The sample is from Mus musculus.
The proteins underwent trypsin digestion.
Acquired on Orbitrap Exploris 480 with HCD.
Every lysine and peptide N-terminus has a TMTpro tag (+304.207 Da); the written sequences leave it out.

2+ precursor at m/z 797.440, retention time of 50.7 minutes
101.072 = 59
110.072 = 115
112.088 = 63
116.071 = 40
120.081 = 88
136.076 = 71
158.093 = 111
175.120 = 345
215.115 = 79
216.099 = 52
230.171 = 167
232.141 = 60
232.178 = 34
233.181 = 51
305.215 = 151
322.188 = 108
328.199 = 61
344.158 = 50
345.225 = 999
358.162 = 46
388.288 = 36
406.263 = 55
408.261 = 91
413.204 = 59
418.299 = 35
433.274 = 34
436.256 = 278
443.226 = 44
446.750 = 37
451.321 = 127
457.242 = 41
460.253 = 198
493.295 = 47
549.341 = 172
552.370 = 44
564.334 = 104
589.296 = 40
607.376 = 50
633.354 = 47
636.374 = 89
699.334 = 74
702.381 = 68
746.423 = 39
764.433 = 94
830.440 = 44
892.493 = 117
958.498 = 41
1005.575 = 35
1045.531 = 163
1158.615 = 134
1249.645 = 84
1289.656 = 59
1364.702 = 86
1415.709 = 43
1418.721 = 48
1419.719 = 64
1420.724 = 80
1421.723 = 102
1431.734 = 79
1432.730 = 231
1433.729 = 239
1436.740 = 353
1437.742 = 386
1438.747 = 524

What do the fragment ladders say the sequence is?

The precursor's neutral mass is 1592.865 Da, given m/z 797.440 and charge 2+.

Here is the y series, read from the C-terminus and starting from water plus a proton (19.018):
y1 175.120: +156.102 = R
y2 232.141: +57.021 = G
y3 345.225: +113.084 = L/I
y4 460.253: +115.028 = D
y5 589.296: +129.043 = E
y6 702.381: +113.085 = L/I
y7 830.440: +128.059 = Q
y8 958.498: +128.058 = Q
y9 1045.531: +87.033 = S
y10 1158.615: +113.084 = L/I
Beyond the last y ion, up to the whole peptide (MH+): 435.26 = M with the terminal +304.21

Reading from the N-terminal end, the b series starts at a proton (1.007):
b1 436.256: +435.249 = M with the terminal +304.21
b2 549.341: +113.085 = L/I
b3 636.374: +87.033 = S
b4 764.433: +128.059 = Q
b5 892.493: +128.060 = Q
b6 1005.575: +113.082 = L/I
b8 1249.645: +244.070 = a gap that could be D + E, or M(+15.99) + P
Subtracting water and the last b ion from MH+: 326.22 = a gap that this step does not resolve

Matched peptide: MISQQLEDLGR. Calculated mass: 1592.852 Da. Caveat: nothing in these steps tells L from I.

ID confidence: 99%
Assigned peaks: imm Q = 101.072, imm R-NH3 = 112.088, y1-NH3 = 158.093, y1 = 175.120, y2-NH3 = 215.115, int SQ = 216.099, y2 = 232.141, cleaved tag = 305.215, y3-NH3 = 328.199, int SQQ = 344.158, y3 = 345.225, int LED = 358.162, a1 = 408.261, b1 = 436.256, y4-NH3 = 443.226, int ISQQ = 457.242, y4 = 460.253, b2 = 549.341, y5 = 589.296, b3 = 636.374, y6 = 702.381, b4-H2O = 746.423, b4 = 764.433, y7 = 830.440, b5 = 892.493, y8 = 958.498, b6 = 1005.575, y9 = 1045.531, y10 = 1158.615, b8 = 1249.645